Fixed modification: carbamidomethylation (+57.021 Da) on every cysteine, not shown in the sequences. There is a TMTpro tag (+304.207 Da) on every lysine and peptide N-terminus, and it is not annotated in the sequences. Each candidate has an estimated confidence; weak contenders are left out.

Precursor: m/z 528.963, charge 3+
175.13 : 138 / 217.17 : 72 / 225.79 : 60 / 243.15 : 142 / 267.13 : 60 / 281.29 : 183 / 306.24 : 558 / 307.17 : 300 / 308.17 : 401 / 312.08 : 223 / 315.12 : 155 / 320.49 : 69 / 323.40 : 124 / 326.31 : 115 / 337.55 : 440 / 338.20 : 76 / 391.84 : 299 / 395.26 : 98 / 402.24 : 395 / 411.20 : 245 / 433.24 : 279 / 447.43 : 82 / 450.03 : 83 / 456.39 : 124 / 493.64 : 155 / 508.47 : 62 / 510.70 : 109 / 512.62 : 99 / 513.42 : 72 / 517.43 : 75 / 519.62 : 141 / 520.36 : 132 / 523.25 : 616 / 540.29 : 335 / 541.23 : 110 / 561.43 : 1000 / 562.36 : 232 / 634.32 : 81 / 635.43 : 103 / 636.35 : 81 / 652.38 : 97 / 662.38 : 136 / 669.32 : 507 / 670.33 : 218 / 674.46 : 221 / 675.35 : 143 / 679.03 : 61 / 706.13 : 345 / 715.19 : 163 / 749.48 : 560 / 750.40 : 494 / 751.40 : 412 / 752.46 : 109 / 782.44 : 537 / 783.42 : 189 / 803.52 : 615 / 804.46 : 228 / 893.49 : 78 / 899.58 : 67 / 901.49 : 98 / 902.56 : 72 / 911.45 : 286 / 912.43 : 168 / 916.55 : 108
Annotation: y1 175.13, b1++ 217.17, y2 312.08, y6++ 391.84, y3 411.20, b1 433.24, y7++ 456.39, y4 540.29, y4 isotope 541.23, b2 561.43, b2 isotope 562.36, y5 669.32, y5 isotope 670.33, b3 674.46, b9++ 706.13, y6 782.44, y6 isotope 783.42, b4 803.52, b4 isotope 804.46, y7-H2O 893.49, b5-NH3 899.58, y7 911.45, y7 isotope 912.43, b5 916.55
First choice: QQLELEEVHR, firm, 99%
Monoisotopic mass: 1583.8592 Da
Protein match: Centrosomal protein of 131 kDa (CEP131, Q9UPN4)
Position in protein: 1029-1038
Protein's organism: Homo sapiens
Stretches of unproven order: none

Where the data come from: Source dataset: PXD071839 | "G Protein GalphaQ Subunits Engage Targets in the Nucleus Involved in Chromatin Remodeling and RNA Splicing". The origin of the sample is Homo sapiens. Sample details: strain: HEK293A; material: cells; extract: streptavidin pulldown of biotinylated proteins; multiplexed conditions: Galphaq(Q209L)-TurboID, Galphaq(wild type)-TurboID, TurboID-CaaX control. Proteins were cut into peptides with trypsin. Fragmentation: CID; instrument: Orbitrap Fusion. Low-resolution MS/MS; allow 0.5 m/z on fragment masses.